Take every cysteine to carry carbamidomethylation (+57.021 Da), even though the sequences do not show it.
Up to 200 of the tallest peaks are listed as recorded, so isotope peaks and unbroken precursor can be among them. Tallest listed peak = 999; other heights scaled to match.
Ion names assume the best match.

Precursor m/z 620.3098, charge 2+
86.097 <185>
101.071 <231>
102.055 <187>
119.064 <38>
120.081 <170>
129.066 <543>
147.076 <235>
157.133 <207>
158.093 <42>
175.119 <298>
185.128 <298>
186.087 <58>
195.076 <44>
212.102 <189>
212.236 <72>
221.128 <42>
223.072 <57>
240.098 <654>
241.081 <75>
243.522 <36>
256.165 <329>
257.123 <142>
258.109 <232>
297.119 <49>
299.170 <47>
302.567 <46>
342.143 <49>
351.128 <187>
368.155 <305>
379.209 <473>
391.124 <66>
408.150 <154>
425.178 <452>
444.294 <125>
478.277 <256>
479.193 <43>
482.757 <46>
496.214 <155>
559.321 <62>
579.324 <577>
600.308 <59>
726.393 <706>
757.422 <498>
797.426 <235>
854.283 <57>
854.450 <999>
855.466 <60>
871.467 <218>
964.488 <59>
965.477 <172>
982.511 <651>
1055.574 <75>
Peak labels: 175.119: y1; 379.209: y3; 478.277: y4; 579.324: y5; 726.393: y6; 797.426: y7; 854.450: y8; 982.511: y9; 258.109: b2; 158.093: y1-NH3; 965.477: y9-NH3; 482.757: y9-H2O++; 240.098: b2-H2O; 241.081: b2-NH3; 368.155: b3-H2O; 425.178: b4-H2O; 496.214: b5-H2O; 102.055: a1; 129.066: GA internal; 186.087: QG internal; 257.123: QQ internal; 101.071: Imm-Q; 120.081: Imm-F
Proposed peptide: EQQGAFTVGFR
Confidence: 0.99
PTMs: none; Elemental formula: C55H82N16O17; Calculated monoisotopic mass: 1238.6044 Da; Error: +0.5 ppm; Share of listed intensity explained: 68%; Cleavages seen: 8 of 10; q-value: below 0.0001; Neutral mass: 1238.605 Da; Order not fixed by the main ion series: E1-Q2, G9-F10

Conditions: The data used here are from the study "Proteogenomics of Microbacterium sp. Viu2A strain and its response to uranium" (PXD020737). The biological source of the sample is Microbacterium sp. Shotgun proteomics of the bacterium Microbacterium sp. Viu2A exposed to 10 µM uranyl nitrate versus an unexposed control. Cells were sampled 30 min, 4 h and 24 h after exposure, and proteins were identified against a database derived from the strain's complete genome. Sample conditions: strain: Viu2A. Digested with trypsin. Acquisition was done on Q Exactive HF.